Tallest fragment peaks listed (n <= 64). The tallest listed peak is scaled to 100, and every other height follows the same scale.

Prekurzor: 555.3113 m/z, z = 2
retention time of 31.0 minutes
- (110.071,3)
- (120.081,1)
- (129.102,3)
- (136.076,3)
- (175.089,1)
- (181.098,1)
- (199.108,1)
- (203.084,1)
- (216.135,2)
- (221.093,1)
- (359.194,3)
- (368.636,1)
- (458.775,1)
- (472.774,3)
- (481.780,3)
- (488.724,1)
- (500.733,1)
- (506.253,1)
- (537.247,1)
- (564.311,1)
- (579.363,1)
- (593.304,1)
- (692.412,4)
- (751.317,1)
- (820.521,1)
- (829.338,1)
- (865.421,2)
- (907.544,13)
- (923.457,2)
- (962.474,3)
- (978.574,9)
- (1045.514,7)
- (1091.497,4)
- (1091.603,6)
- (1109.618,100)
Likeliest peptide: MASKKRELF
Assignment confidence: almost certain
Modified residues: none | Precursor mass error: +1.6 ppm | Backbone bonds with an ion: 5 of 8 | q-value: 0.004 | Neutral mass: 1108.608 Da
Interpreted peaks:
| m/z | ion |
|---|---|
| 1109.618 | precursor |
| 907.544 | y7 |
| 978.574 | y8 |
| 692.412 | y5 |
| 472.774 | b8 2+ |
| 175.089 | a2 |
| 564.311 | y4 |
| 203.084 | b2 |
| 120.081 | immonium F |

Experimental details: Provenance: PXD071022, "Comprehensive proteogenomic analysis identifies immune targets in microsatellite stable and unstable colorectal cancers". Biological source: Homo sapiens. Sample conditions: material: primary tumor tissue (colon); clinical group: colorectal adenocarcinoma; extract: HLA class I peptides (W6/32 immunoprecipitation). Protease: none. MS instrument: Orbitrap Ascend.